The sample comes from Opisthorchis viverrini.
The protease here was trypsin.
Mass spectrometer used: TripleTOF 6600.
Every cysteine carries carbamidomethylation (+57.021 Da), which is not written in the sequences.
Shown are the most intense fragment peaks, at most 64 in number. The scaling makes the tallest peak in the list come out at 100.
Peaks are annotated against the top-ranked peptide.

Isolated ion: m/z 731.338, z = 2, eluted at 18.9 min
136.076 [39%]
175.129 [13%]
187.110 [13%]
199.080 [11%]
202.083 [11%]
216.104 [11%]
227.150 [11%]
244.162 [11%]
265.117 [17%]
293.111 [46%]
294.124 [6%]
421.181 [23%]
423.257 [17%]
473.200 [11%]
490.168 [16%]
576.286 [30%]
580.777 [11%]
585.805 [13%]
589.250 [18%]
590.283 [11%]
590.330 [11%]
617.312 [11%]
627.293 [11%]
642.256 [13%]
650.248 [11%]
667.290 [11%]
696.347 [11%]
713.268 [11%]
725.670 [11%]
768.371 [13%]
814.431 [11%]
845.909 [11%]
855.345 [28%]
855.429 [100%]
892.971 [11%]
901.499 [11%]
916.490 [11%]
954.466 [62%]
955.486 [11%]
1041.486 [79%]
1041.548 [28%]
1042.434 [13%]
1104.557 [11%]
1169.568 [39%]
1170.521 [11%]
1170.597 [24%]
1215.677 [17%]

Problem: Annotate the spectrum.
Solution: 423.257 is y_3 +YLK; 768.371 is y_7; 855.429 is y_8 +S; 954.466 is y_9 +V; 1041.486 is y_10 +S; 1169.568 is y_11 +Q; 293.111 is b_2 +YE; 421.181 is b_3 +Q; 576.286 is y_11-18^2; 589.250 is b_5-18; 265.117 is a_2; 187.110 is int. SV; 136.076 is imm Y

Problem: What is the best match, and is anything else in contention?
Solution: {"YEQSVSCGGAYLK": "99%"}

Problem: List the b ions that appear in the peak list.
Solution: b2 and b3.

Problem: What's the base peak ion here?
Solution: Peak at m/z 855.429, assigned y_8: the last 8 residues (SCGGAYLK), charge 1+.

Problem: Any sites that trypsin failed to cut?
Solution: Zero missed sites.

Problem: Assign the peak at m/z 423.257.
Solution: m/z 423.257 corresponds to y_3, i.e. the last 3 residues (YLK), charge 1+.